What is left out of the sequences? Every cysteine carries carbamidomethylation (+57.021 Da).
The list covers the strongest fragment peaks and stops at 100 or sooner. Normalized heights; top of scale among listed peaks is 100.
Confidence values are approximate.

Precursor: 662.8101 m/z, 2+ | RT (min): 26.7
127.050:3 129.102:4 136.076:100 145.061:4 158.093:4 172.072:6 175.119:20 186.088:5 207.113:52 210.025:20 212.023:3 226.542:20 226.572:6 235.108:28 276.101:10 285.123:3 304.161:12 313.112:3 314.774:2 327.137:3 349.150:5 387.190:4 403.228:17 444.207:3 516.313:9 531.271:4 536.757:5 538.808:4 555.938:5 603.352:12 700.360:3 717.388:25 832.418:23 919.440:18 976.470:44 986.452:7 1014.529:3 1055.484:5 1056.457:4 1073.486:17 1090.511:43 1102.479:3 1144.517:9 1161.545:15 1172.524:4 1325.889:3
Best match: YANGSDNSLVER
ID confidence: 99%
Formula: C54H85N17O22; Mass error: +0.1 ppm; Bond coverage: 11 of 11; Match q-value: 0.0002; Organism: Fervidobacterium changbaicum; Neutral mass: 1323.606 Da; Residues the ladder does not order: none
Peak identities: internal GS-H2O at 127.050, Imm-Y at 136.076, internal GS at 145.061, y1-NH3 at 158.093, internal NG at 172.072, y1 at 175.119, internal AN at 186.088, a2 at 207.113, b2 at 235.108, y2 at 304.161, b3 at 349.150, y3 at 403.228, y4 at 516.313, y10-H2O++ at 536.757, y5 at 603.352, y6-NH3 at 700.360, y6 at 717.388, y7 at 832.418, y8 at 919.440, y9 at 976.470, y10-NH3 at 1073.486, y10 at 1090.511, y11-NH3 at 1144.517, y11 at 1161.545

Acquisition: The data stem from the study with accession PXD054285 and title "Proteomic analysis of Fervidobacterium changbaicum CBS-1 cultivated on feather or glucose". The sample material stems from Fervidobacterium changbaicum. The sample: strain: CBS-1; genome: CP026721. Digestion protease: trypsin. Spectrometer: Orbitrap Exploris 480.